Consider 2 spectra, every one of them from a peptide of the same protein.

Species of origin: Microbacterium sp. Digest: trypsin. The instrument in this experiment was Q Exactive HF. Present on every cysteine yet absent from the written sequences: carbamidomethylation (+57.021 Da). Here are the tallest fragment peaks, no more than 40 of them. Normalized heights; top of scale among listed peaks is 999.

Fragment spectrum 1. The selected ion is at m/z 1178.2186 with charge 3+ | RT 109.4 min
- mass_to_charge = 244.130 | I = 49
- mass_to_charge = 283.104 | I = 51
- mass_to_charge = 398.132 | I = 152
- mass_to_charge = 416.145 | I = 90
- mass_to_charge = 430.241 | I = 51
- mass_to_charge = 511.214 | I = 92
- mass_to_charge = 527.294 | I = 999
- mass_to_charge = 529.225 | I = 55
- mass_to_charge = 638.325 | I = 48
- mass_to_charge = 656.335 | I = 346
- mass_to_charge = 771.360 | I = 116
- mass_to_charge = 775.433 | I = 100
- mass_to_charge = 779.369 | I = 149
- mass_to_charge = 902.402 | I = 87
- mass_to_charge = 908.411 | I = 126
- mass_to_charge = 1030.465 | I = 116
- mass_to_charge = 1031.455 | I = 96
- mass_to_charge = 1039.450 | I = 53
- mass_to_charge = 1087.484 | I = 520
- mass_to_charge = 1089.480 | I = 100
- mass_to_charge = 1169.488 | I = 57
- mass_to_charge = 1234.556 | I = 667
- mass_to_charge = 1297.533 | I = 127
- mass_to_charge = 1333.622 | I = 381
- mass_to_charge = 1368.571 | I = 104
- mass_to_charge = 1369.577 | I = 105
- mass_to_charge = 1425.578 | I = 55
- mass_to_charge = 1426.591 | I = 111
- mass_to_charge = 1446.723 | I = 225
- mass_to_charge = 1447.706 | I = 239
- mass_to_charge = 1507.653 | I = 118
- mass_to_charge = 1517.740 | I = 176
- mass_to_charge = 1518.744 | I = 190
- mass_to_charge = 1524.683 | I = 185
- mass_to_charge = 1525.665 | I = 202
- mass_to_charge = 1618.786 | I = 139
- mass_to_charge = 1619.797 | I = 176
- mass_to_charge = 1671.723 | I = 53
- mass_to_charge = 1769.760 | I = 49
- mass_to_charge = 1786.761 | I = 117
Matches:
* EGNDLIHEMEEAGVFDKTALVFGQMDEPPGTR: 99%
Assigned peaks: internal DK 244.130 | b3-H2O 283.104 | b4-H2O 398.132 | b4 416.145 | y4 430.241 | b5-H2O 511.214 | y5 527.294 | b5 529.225 | y6-H2O 638.325 | y6 656.335 | y7 771.360 | b7 779.369 | y8 902.402 | b8 908.411 | y9 1030.465 | b9 1039.450 | y10 1087.484 | y11 1234.556 | b11 1297.533 | y12 1333.622 | b12 1368.571 | b12 isotope 1369.577 | y14 1517.740 | y14 isotope 1518.744 | y15 1618.786 | y15 isotope 1619.797 | b15 1671.723 | b16 1786.761

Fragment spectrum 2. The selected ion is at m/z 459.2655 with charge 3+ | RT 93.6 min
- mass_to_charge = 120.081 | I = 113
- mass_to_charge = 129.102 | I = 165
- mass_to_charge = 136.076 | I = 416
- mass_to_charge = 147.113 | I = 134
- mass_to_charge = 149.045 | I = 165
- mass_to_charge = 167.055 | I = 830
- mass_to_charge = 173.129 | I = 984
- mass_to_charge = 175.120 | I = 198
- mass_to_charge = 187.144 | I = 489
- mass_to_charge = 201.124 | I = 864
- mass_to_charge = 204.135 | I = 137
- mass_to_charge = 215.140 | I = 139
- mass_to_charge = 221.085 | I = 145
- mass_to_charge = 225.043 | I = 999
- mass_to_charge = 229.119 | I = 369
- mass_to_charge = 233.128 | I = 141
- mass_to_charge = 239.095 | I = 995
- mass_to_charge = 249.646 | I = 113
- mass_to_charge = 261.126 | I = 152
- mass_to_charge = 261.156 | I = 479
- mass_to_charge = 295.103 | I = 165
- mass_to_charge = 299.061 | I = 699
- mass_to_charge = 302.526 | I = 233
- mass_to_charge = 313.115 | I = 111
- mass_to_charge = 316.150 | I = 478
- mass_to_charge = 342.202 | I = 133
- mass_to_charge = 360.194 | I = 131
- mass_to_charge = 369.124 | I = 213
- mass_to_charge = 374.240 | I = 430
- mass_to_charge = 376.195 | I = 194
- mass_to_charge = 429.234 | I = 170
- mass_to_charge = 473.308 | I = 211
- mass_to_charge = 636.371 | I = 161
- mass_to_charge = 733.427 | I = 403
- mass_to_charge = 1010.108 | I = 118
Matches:
* SIDLLTPYVLGGK: 99%
Assigned peaks: y1-H2O 129.102 | imm(Y) 136.076 | y1 147.113 | a2 173.129 | internal LT-CO 187.144 | b2 201.124 | y2 204.135 | internal LT 215.140 | internal ID 229.119 | internal PY-CO 233.128 | internal PY 261.126 | y3 261.156 | b3 316.150 | internal IDL 342.202 | internal PYV 360.194 | y4 374.240 | b4 429.234 | y5 473.308 | y6 636.371 | y7 733.427

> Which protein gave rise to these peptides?
F0F1 ATP synthase subunit beta (atpD, A0ACD4B2A3, Microbacterium maritypicum).

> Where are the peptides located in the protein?
SIDLLTPYVLGGK (151-163), EGNDLIHEMEEAGVFDKTALVFGQMDEPPGTR (204-235).

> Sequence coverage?
45 of 484 amino acid residues (9%).